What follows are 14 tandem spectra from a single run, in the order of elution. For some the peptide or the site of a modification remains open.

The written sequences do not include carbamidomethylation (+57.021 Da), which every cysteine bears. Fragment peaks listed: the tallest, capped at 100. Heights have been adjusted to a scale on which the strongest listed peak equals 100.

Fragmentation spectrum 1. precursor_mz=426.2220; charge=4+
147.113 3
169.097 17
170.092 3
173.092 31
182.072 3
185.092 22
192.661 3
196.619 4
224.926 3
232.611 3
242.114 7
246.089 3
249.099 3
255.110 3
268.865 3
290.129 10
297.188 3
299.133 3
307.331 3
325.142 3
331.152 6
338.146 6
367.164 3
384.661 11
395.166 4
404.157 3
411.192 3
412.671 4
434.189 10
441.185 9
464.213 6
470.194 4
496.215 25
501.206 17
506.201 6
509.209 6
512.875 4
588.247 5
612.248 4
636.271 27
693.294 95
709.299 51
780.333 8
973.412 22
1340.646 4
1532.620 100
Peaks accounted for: -
Best hit: not identified
Precursor neutral mass: 1700.859 Da

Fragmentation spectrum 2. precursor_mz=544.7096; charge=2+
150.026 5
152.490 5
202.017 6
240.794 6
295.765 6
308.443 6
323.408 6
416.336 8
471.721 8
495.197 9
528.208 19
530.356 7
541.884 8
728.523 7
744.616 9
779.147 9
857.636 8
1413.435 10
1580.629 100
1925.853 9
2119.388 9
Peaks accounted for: -
Best hit: unknown
Precursor neutral mass: 1087.405 Da

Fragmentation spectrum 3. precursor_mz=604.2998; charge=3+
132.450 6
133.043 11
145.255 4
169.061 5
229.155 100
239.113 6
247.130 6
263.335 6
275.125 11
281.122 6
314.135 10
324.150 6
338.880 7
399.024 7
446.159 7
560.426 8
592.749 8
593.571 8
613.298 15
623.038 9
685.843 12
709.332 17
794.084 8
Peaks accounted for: -
Best hit: unknown
Precursor neutral mass: 1809.878 Da

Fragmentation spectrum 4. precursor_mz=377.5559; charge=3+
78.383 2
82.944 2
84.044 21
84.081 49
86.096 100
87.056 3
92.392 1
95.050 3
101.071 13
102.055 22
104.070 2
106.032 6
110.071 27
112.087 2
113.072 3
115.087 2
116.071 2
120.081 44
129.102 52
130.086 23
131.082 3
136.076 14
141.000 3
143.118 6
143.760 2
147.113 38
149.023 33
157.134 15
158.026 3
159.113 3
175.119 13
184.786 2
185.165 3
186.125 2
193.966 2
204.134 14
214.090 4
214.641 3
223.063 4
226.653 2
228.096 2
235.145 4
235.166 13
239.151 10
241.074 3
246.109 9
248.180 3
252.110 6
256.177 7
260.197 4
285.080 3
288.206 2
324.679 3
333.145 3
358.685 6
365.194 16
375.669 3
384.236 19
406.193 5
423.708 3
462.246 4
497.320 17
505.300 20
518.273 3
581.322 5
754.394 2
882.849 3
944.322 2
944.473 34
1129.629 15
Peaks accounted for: 147.113: y1 +K, 260.197: y2 +I, 505.300: y5 +SSA, 256.177: b2 +VR, 384.236: b3 +Q, 497.320: b4 +I, 129.102: y1-H2O, 130.086: y1-NH3, 239.151: b2-NH3, 120.081: b2-NH3 2+, 228.096: int(SSA-H2O), 246.109: int(SSA), 84.044: Imm-E-H2O, 84.081: Imm-K-NH3, 86.096: Imm-L/I, 101.071: Imm-Q, 102.055: Imm-E, 112.087: Imm-R-NH3
Best hit: VRQIESSAIK (99%)
Theoretical neutral mass: 1129.6455 Da; Organism: Helicobacter pylori; Precursor neutral mass: 1129.646 Da

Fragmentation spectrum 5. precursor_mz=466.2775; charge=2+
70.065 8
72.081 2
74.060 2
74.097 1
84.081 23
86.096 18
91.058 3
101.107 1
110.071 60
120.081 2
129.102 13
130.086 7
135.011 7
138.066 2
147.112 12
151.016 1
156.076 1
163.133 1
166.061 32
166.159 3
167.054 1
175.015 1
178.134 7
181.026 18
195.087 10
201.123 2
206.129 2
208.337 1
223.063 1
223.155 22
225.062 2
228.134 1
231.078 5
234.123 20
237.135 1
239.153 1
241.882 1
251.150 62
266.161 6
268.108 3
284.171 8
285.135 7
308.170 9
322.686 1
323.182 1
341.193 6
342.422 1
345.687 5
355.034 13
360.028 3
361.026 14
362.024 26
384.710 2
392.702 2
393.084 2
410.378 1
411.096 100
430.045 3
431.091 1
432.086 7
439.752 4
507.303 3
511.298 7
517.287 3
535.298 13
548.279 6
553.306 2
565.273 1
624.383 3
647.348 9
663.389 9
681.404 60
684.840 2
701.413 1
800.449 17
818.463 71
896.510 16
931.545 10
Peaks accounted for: -
Best hit: unknown
Precursor neutral mass: 930.540 Da

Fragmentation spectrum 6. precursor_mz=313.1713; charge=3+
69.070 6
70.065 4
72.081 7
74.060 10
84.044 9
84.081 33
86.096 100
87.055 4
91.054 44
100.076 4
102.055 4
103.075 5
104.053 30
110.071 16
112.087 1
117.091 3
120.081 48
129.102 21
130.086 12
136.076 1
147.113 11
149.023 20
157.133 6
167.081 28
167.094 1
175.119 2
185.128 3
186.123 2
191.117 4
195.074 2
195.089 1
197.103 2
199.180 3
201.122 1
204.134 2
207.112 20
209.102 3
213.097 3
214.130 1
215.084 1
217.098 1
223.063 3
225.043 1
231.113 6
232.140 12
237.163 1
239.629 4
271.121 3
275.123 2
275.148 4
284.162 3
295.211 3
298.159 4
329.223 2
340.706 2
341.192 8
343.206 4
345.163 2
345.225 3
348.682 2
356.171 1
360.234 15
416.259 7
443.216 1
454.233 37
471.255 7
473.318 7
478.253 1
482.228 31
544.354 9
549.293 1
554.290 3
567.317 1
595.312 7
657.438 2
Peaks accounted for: -
Best hit: no confident match
Precursor neutral mass: 936.492 Da
Part of the spectrum fits: MRGHIIAIGRK [z=4] - 147.113: y1, 360.234: y3, 473.318: y4, 482.228: b4, 544.354: y5, 595.312: b5, 657.438: y6

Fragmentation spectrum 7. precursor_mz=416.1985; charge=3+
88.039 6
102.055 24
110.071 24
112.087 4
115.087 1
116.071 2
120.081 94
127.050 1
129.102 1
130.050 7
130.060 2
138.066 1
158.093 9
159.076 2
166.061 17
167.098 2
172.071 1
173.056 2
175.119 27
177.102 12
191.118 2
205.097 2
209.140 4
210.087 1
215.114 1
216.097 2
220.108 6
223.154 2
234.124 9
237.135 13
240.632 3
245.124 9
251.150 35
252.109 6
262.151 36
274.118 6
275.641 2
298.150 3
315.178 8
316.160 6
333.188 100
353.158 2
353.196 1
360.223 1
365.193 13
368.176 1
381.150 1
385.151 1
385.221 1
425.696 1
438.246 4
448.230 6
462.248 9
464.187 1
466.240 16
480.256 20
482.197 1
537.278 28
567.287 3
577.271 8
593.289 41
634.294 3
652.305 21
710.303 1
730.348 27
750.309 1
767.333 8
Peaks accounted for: 175.119: y1 +R, 262.151: y2 +S, 333.188: y3 +A, 167.098: y3 2+, 480.256: y4 +F, 240.632: y4 2+, 537.278: y5 +G, 652.305: y6 +D, 251.150: b2 +IH, 365.193: b3 +N, 466.240: b4 +T, 710.303: b6 +ED, 767.333: b7 +G, 158.093: y1-NH3, 245.124: y2-NH3, 315.178: y3-H2O, 316.160: y3-NH3, 462.248: y4-H2O, 634.294: y6-H2O, 448.230: b4-H2O, 577.271: b5-H2O, 750.309: b7-NH3, 223.154: a2, 438.246: a4, 159.076: int(AS), 173.056: int(DG), 177.102: int(GF-CO), 205.097: int(GF), 216.097: int(NT), 252.109: int(HN), 353.158: int(HNT), 482.197: int(HNTE), 88.039: Imm-D, 102.055: Imm-E, 110.071: Imm-H, 112.087: Imm-R-NH3, 120.081: Imm-F
Best hit: IHNTEDGFASR (99%)
Theoretical neutral mass: 1245.5738 Da; Organism: Helicobacter pylori; Precursor neutral mass: 1245.574 Da

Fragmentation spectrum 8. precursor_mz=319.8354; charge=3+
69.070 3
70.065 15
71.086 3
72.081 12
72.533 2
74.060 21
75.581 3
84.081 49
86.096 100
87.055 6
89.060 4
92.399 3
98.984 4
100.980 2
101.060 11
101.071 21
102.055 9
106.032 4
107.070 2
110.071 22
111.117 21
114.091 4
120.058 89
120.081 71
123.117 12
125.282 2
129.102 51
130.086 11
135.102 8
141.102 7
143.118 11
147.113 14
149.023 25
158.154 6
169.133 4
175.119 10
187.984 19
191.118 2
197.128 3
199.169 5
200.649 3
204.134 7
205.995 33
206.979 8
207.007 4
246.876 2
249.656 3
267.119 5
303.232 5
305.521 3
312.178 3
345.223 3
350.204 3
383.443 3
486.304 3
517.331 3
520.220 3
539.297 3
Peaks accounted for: -
Best hit: unidentified
Precursor neutral mass: 956.484 Da

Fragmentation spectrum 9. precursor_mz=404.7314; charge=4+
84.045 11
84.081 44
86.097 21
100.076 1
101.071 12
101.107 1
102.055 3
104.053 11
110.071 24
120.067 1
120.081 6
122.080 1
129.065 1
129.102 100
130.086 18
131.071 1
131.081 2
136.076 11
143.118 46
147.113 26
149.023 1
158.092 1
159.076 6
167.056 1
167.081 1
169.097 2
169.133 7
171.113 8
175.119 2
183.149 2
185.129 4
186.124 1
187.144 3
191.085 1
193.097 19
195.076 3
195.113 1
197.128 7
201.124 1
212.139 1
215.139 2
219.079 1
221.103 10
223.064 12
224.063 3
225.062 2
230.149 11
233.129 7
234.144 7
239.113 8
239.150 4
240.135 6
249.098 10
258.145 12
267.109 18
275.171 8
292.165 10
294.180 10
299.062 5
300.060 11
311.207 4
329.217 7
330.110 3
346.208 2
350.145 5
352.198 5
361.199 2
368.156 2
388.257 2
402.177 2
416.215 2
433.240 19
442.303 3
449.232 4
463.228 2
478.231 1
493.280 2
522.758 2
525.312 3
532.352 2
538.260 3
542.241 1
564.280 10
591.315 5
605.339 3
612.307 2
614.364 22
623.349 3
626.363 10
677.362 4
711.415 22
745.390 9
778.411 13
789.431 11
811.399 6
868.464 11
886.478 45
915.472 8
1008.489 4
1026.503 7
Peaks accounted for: -
Best hit: unidentified
Precursor neutral mass: 1614.896 Da

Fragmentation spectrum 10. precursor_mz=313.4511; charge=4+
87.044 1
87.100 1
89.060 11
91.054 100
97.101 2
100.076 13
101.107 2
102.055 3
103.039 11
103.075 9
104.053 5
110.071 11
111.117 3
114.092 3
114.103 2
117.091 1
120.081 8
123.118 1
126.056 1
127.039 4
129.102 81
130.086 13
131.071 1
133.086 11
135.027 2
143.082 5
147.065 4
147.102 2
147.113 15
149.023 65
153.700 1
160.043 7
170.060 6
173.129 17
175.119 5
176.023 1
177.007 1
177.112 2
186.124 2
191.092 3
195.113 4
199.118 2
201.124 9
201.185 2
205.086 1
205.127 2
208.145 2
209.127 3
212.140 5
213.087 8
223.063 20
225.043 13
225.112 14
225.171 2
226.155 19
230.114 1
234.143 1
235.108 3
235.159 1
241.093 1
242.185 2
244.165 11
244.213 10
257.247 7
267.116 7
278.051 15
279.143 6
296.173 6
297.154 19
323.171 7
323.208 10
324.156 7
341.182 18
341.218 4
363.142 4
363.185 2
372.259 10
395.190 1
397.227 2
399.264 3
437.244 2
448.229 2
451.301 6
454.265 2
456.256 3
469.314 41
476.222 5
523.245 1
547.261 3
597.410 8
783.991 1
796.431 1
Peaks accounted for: 147.113: y1 +K, 372.259: y3 +PK, 469.314: y4 +P, 235.159: y4 2+, 597.410: y5 +K, 399.264: y7 2+ +SL, 226.155: b2 +KP, 341.182: b3 +D, 454.265: b4 +I, 129.102: y1-H2O, 130.086: y1-NH3, 451.301: y4-H2O, 208.145: b2-H2O, 209.127: b2-NH3, 323.171: b3-H2O, 324.156: b3-NH3, 437.244: b4-NH3, 101.107: a1
Best hit: KPDISLKPPKK (98%)
Theoretical neutral mass: 1249.7758 Da; Precursor neutral mass: 1249.775 Da

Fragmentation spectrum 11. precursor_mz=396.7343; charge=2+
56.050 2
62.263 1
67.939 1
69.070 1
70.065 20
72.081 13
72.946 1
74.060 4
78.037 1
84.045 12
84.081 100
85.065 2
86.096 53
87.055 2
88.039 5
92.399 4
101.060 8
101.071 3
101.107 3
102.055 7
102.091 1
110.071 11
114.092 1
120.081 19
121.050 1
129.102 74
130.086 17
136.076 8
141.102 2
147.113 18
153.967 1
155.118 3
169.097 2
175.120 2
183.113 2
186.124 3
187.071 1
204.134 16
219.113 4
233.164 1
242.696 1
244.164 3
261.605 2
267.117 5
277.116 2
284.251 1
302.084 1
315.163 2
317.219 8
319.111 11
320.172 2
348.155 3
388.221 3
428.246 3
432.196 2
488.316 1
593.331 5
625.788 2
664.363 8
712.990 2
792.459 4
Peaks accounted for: 147.113: y1 +K, 204.134: y2 +G, 317.219: y3 +I, 593.331: y5 +FE, 664.363: y6 +A, 129.102: y1-H2O, 130.086: y1-NH3, 186.124: y2-H2O, 428.246: y4-H2O, 183.113: b2-NH3, 315.163: b6-NH3 2+, 101.107: a1, 388.221: parent-NH3 2+, 792.459: parent, 348.155: int(AFE), 84.045: Imm-E-H2O, 84.081: Imm-K-NH3, 86.096: Imm-L/I, 102.055: Imm-E, 120.081: Imm-F
Best hit: KAFEIGK (85%)
Theoretical neutral mass: 791.4541 Da; Precursor neutral mass: 791.454 Da

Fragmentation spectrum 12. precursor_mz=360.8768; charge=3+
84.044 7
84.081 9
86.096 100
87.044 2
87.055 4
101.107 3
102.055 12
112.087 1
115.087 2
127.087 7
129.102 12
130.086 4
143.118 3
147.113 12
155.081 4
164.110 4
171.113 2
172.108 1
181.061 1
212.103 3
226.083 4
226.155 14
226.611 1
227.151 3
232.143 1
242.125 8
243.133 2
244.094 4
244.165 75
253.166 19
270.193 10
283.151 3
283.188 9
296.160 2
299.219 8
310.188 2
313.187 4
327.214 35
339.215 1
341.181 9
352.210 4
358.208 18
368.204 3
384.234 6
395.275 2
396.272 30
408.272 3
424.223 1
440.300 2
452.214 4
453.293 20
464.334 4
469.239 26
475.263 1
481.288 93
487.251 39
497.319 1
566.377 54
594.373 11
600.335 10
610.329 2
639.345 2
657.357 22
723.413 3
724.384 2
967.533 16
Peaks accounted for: 147.113: y1 +K, 244.165: y2 +P, 358.208: y3 +N, 487.251: y4 +E, 600.335: y5 +L, 657.357: y6 +G, 967.533: y9 +RGP, 270.193: b2 +LR, 327.214: b3 +G, 164.110: b3 2+, 481.288: b5 +PG, 594.373: b6 +L, 723.413: b7 +E, 129.102: y1-H2O, 130.086: y1-NH3, 226.155: y2-H2O, 341.181: y3-NH3, 469.239: y4-H2O, 639.345: y6-H2O, 475.263: y9-H2O 2+, 253.166: b2-NH3, 127.087: b2-NH3 2+, 310.188: b3-NH3, 232.143: b5-H2O 2+, 299.219: a3, 453.293: a5, 566.377: a6, 143.118: int(GL-CO), 155.081: int(GP), 171.113: int(GL), 212.103: int(NP), 226.083: int(EN-H2O), 243.133: int(LE), 244.094: int(EN), 368.204: int(RGPG), 84.044: Imm-E-H2O, 84.081: Imm-K-NH3, 86.096: Imm-L/I, 87.055: Imm-N, 101.107: Imm-K, 102.055: Imm-E, 112.087: Imm-R-NH3
Best hit: LRGPGLENPK (99%)
Theoretical neutral mass: 1079.6087 Da; Organism: Helicobacter pylori; Precursor neutral mass: 1079.609 Da

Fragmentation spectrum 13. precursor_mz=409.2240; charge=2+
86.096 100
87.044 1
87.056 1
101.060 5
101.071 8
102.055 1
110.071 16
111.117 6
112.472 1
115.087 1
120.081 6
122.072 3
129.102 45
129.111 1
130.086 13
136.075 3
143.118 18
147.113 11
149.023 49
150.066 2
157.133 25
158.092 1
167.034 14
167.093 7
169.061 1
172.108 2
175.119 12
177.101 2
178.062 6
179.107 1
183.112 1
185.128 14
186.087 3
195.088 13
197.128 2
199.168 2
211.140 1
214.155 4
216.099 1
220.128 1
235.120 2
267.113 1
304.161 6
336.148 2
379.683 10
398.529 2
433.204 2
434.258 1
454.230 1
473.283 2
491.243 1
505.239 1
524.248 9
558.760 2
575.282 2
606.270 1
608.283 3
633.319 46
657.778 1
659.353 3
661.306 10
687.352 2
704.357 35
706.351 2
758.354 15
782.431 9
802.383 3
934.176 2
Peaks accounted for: 175.119: y1 +R, 304.161: y2 +E, 433.204: y3 +E, 633.319: y5 +SL, 704.357: y6 +A, 185.128: b2 +IA, 158.092: y1-NH3, 157.133: a2, 86.096: Imm-L/I, 102.055: Imm-E
Best hit: IASLEER (70%)
Precursor neutral mass: 816.433 Da

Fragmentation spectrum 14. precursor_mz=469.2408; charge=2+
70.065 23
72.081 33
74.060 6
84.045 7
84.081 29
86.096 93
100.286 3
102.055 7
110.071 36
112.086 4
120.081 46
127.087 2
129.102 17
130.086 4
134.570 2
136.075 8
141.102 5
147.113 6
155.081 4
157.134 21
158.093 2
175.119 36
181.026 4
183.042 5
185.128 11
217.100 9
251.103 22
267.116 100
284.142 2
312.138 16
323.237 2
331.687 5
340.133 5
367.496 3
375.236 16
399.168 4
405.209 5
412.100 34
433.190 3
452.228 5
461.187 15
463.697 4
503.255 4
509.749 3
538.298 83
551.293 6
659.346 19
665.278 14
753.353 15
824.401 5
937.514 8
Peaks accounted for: 175.119: y1 +R, 452.228: y3 +YN, 551.293: y4 +V, 753.353: y6 +SD, 185.128: b2 +IA, 158.093: y1-NH3, 157.134: a2, 72.081: Imm-V, 86.096: Imm-L/I, 112.086: Imm-R-NH3, 136.075: Imm-Y
Best hit: IASDVYNR (80%)
Precursor neutral mass: 936.467 Da

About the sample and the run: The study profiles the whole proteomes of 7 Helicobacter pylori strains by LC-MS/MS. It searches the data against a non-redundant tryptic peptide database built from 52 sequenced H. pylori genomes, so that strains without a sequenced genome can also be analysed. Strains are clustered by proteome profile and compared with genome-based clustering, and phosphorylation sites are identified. Sample conditions: organism: Helicobacter pylori. The enzyme used for digestion was trypsin.